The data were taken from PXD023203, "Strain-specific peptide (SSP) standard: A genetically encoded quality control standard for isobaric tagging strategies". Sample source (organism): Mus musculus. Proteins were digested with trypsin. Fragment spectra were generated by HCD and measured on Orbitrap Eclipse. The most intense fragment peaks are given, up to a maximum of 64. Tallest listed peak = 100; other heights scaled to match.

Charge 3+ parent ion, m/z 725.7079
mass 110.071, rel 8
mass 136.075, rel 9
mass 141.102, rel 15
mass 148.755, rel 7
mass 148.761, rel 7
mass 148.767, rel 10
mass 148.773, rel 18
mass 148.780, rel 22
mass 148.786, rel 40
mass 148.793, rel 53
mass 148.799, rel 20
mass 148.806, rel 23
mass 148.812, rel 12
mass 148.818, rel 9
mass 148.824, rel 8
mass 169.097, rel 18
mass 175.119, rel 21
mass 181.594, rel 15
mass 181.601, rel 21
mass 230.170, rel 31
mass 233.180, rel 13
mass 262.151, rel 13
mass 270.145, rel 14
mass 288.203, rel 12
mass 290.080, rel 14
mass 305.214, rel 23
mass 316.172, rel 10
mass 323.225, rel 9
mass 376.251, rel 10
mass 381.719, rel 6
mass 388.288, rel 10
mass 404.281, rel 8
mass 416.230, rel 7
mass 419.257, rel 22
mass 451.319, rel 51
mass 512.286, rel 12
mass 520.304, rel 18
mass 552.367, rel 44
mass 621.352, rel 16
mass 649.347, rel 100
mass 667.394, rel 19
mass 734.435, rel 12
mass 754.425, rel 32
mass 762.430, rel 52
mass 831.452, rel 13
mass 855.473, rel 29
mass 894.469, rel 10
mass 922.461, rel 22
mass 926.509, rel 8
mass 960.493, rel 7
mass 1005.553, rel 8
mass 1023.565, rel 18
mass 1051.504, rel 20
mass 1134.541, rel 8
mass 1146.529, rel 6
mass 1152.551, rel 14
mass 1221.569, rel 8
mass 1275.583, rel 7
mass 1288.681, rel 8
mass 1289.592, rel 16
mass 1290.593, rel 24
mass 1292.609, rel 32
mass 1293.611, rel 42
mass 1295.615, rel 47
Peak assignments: {"b3": 649.347, "b4": 762.430, "y1": 451.319, "y2": 552.367, "y4": 754.425, "y5": 855.473, "tag ion": 305.214, "b1": 419.257, "b5": 922.461, "b6": 1051.504, "y3": 667.394, "b2": 520.304, "y7": 1023.565, "a3": 621.352, "int(TPA)": 270.145, "b7": 1152.551, "a4": 734.435, "y7++": 512.286, "a5": 894.469, "y6": 926.509, "b7-H2O": 1134.541, "y7-H2O": 1005.553}
Best match: [+304.2071]-NTELC[+57.0215]ETPATSDTK[+304.2071] (confidence 0.99)
Molecular formula: C78[13C]14H153N19[15N]4O34S; Precursor error: -0.2 ppm; Share of listed intensity explained: 44%; Bonds covered: 13 of 13; Source protein: UBX domain-containing protein 4 (Ubxn4, A0A0R4J078); Organism: Mus musculus; Order not fixed by the main ion series: none